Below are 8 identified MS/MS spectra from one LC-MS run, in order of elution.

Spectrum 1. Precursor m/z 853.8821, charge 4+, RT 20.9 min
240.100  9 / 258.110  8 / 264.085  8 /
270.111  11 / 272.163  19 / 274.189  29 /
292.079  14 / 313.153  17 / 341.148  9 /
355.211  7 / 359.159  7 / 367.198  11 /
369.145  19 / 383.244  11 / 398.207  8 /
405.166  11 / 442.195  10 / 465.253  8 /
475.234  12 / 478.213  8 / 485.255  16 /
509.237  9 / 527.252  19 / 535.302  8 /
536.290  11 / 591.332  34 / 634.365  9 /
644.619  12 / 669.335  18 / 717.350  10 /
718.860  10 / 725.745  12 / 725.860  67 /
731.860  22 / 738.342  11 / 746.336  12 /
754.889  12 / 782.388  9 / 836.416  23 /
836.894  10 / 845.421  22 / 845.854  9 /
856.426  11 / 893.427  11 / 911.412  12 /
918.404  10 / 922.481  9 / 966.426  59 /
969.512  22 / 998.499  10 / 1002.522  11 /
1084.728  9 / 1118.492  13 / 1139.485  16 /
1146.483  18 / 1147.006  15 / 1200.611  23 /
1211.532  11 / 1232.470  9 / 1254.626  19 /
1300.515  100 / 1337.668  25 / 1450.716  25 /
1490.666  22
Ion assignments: 270.111 = b3-H2O; 341.148 = b4-H2O; 355.211 = y3; 359.159 = b4; 509.237 = b6-H2O; 527.252 = b6; 644.619 = y17 3+; 782.388 = y7; 893.427 = b10; 911.412 = y8; 966.426 = y17 2+; 1146.483 = y21 2+; 1490.666 = y13
Proposed peptide: ETGAPAPTPAVEGSSEPSQEPEHESEPNSEHAK - probable, 90%
Intensity explained: 19%

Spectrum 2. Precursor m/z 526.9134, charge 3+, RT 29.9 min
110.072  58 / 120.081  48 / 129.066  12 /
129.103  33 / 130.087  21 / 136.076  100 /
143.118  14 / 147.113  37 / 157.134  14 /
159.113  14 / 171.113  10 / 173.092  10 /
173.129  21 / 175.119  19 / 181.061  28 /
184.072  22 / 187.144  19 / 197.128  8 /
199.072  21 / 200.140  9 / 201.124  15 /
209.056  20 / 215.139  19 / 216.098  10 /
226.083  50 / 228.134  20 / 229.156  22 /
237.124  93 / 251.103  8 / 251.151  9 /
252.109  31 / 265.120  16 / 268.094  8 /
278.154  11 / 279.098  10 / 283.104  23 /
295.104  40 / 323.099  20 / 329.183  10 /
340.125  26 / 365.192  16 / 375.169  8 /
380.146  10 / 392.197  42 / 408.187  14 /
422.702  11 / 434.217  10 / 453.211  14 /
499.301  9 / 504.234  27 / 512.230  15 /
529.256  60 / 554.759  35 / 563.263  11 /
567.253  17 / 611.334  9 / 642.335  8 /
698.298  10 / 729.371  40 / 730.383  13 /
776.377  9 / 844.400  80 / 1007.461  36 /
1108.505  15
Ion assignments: 110.072 = imm. H; 129.103 = y1-H2O; 130.087 = y1-NH3; 136.076 = imm. Y; 143.118 = internal GL-CO; 147.113 = y1; 171.113 = internal GL; 173.129 = internal SI-CO; 187.144 = internal LT-CO; 197.128 = internal LT-H2O; 201.124 = internal SI; 215.139 = internal LT; 216.098 = a2; 226.083 = b2-H2O; 228.134 = internal GGL; 237.124 = internal TY-CO; 251.103 = internal YD-CO; 251.151 = internal IH; 252.109 = internal HN; 265.120 = internal TY; 278.154 = y2; 279.098 = internal YD; 283.104 = b3-H2O; 329.183 = internal GGLT; 340.125 = b4-H2O; 365.192 = y6 2+; 375.169 = y3-NH3; 380.146 = internal TYD; 392.197 = y3; 422.702 = y7 2+; 453.211 = b5-H2O; 504.234 = y8 2+; 512.230 = y4-NH3; 529.256 = y4; 554.759 = y9 2+; 642.335 = y5; 729.371 = y6; 844.400 = y7; 1007.461 = y8; 1108.505 = y9
Proposed peptide: ENGGLTYDSIHNMK - confident, 99%
Intensity explained: 73%

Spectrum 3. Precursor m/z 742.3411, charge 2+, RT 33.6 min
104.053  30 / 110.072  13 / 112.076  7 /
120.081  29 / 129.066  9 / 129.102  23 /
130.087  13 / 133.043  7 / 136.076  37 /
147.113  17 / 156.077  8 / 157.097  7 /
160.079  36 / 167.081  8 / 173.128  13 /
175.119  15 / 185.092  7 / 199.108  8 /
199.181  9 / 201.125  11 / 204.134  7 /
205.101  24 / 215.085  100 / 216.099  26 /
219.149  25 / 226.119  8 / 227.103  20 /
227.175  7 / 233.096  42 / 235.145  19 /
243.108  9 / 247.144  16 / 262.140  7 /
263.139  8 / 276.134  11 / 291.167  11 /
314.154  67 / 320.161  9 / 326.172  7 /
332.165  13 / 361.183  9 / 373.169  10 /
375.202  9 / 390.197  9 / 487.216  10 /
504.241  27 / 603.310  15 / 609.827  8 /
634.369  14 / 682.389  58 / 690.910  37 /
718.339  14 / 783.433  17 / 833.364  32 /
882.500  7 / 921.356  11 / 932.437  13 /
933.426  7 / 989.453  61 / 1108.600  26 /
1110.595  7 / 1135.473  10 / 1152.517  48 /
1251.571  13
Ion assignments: 104.053 = imm. M; 129.102 = y1-H2O; 130.087 = y1-NH3; 136.076 = imm. Y; 147.113 = y1; 157.097 = internal GV; 173.128 = internal TV-CO; 201.125 = internal TV; 205.101 = a2; 215.085 = b2-H2O; 233.096 = b2; 235.145 = internal VY-CO; 243.108 = internal NQ; 262.140 = y2; 263.139 = internal VY; 314.154 = b3-H2O; 320.161 = internal VYG; 332.165 = b3; 373.169 = y3-NH3; 390.197 = y3; 487.216 = y4-NH3; 504.241 = y4; 603.310 = y5; 718.339 = y6; 833.364 = y7; 932.437 = y8; 989.453 = y9; 1152.517 = y10
Proposed peptide: MTVYGVDDVNQDK - confident, 99%
Intensity explained: 57%

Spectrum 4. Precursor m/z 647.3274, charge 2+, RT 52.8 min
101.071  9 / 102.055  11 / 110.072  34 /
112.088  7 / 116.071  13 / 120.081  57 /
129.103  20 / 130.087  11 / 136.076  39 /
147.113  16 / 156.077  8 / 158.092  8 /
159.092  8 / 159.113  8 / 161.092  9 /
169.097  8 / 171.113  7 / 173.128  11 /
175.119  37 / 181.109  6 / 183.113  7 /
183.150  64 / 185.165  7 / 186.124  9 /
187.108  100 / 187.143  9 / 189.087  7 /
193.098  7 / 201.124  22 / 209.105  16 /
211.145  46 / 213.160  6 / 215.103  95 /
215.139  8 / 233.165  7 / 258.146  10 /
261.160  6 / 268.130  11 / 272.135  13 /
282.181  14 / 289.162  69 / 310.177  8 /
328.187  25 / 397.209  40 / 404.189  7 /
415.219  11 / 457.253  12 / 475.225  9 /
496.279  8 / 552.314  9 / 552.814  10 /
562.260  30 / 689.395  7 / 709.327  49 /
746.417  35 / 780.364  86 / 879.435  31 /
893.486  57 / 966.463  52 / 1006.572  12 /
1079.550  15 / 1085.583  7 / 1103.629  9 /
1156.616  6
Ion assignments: 112.088 = imm. R-NH3; 120.081 = imm. F; 158.092 = y1-NH3; 171.113 = internal VA; 173.128 = internal LS-CO; 175.119 = y1; 183.113 = internal LS-H2O; 185.165 = internal VL-CO; 187.108 = a2; 201.124 = internal LS; 213.160 = internal VL; 215.103 = b2; 258.146 = internal SVA; 272.135 = y2-NH3; 289.162 = y2; 310.177 = b3-H2O; 328.187 = b3; 397.209 = b4-H2O; 404.189 = y3; 415.219 = b4; 475.225 = y4; 496.279 = b5-H2O; 562.260 = y5; 709.327 = y6; 780.364 = y7; 879.435 = y8; 966.463 = y9; 1079.550 = y10
Proposed peptide: DVLSVAFSADNR - confident, 99%
Intensity explained: 59%
Looks chimeric with: STPLFGSSLLNR [z=2] - 189.087 = b2; 689.395 = y6; 746.417 = y7; 893.486 = y8; 1006.572 = y9; 1103.629 = y10

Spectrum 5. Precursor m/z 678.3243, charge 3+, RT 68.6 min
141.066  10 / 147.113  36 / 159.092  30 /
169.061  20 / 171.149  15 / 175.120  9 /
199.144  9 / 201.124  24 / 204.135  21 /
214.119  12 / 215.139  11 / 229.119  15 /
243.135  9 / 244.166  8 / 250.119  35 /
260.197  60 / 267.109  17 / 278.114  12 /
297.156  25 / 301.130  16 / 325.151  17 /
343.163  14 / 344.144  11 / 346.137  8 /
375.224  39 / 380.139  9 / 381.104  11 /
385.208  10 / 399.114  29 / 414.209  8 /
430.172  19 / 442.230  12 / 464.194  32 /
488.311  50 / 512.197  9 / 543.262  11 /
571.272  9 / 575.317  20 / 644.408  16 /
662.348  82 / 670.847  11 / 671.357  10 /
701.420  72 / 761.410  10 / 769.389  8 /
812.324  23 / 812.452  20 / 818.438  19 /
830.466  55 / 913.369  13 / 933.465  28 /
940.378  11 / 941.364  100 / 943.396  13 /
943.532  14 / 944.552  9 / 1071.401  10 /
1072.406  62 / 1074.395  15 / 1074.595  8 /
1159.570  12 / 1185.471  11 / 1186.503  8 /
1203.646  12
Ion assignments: 147.113 = y1; 159.092 = imm. W; 204.135 = y2; 250.119 = a2; 278.114 = b2; 385.208 = internal LDGV; 464.194 = b3; 575.317 = y7; 662.348 = y8; 761.410 = y9; 818.438 = y10; 933.465 = y11
Proposed peptide: NYWMSTGFLDGVSSGGGIGK - probable, 90%
Intensity explained: 24%

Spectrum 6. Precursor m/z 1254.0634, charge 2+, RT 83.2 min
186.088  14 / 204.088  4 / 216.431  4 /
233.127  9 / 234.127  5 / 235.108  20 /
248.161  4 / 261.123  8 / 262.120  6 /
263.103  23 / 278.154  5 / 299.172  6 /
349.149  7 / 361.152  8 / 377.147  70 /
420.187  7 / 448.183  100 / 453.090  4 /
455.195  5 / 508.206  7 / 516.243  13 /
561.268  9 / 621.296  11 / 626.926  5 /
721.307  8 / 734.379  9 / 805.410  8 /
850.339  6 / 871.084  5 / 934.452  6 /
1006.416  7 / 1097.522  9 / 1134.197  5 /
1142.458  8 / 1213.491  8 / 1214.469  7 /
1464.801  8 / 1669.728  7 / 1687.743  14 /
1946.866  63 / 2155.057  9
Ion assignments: 186.088 = internal NA; 233.127 = internal PY-CO; 235.108 = a2; 261.123 = internal PY; 262.120 = internal FN; 263.103 = b2; 278.154 = y2; 299.172 = internal NAI; 349.149 = a3; 377.147 = b3; 420.187 = a4; 448.183 = b4; 508.206 = y4; 561.268 = b5; 621.296 = y5; 721.307 = internal PYTETE; 734.379 = y6; 805.410 = y7; 934.452 = y8; 1097.522 = y9; 1669.728 = y14-NH3; 1946.866 = y16
Proposed peptide: DFNAIPYTETEEYEALLDDMK - confident, 99%
Intensity explained: 76%

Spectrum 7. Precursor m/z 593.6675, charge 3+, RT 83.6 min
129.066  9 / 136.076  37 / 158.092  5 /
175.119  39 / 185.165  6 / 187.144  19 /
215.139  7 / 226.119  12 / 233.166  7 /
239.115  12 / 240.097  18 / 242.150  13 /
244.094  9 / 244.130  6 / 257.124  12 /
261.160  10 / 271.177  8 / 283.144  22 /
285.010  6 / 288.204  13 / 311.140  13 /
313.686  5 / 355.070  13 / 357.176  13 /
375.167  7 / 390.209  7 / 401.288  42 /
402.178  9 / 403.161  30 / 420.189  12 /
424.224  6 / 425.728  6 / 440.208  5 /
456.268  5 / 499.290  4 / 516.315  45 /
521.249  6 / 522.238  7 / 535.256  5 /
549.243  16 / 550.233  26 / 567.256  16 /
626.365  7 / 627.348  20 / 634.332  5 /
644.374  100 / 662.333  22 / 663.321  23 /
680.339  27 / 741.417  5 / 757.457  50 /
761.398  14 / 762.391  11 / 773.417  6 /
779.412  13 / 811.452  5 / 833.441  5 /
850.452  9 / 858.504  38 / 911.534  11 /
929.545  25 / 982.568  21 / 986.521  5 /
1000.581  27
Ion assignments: 136.076 = imm. Y; 158.092 = y1-NH3; 175.119 = y1; 187.144 = internal TL-CO; 215.139 = internal TL; 226.119 = internal AAT-H2O; 233.166 = internal FL-CO; 239.115 = b2-H2O; 240.097 = b2-NH3; 242.150 = internal LQ; 244.094 = internal QD; 244.130 = internal AAT; 257.124 = b2; 261.160 = internal FL; 271.177 = y2-NH3; 283.144 = internal YF-CO; 288.204 = y2; 311.140 = internal YF; 313.686 = y5-H2O 2+; 357.176 = internal LQD; 401.288 = y3; 402.178 = b3-H2O; 403.161 = b3-NH3; 420.189 = b3; 424.224 = internal YFL; 456.268 = y8-H2O 2+; 499.290 = y4-NH3; 516.315 = y4; 549.243 = b4-H2O; 550.233 = b4-NH3; 567.256 = b4; 626.365 = y5-H2O; 627.348 = y5-NH3; 644.374 = y5; 662.333 = b5-H2O; 663.321 = b5-NH3; 680.339 = b5; 757.457 = y6; 761.398 = b6-H2O; 762.391 = b6-NH3; 779.412 = b6; 850.452 = b7; 858.504 = y7; 911.534 = y8-H2O; 929.545 = y8; 982.568 = y9-H2O; 1000.581 = y9
Proposed peptide: QQYFLVAATLQDIIR - confident, 99%
Intensity explained: 89%

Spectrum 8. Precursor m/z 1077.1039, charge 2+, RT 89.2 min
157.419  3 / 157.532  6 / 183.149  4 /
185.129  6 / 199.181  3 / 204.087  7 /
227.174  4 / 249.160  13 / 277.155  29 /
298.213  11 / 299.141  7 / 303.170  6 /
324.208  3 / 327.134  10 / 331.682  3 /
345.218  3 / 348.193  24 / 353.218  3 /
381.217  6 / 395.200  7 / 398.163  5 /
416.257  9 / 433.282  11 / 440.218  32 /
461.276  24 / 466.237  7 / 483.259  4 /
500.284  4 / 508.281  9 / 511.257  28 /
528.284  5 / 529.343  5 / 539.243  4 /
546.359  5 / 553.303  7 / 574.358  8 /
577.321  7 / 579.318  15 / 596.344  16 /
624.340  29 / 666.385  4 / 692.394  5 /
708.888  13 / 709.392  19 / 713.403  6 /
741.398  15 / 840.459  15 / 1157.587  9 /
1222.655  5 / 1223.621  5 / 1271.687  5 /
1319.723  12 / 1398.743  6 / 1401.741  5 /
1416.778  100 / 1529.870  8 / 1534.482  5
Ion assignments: 185.129 = internal LA; 249.160 = a2; 277.155 = b2; 298.213 = internal LAL; 299.141 = internal YY-CO; 327.134 = internal YY; 348.193 = internal YLA; 381.217 = internal PPSV; 440.218 = b3; 461.276 = internal YLAL; 511.257 = internal YYLA; 528.284 = internal PPSVF; 553.303 = b4; 577.321 = y5; 596.344 = a5; 624.340 = b5; 708.888 = y13 2+; 709.392 = y13 2+ M+1; 1222.655 = y11; 1319.723 = y12; 1416.778 = y13; 1529.870 = y14
Proposed peptide: LYYLALPPSVFNVVSTELK - probable, 90%
Intensity explained: 65%

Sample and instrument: Digestion was done with trypsin. Fragmentation technique: HCD.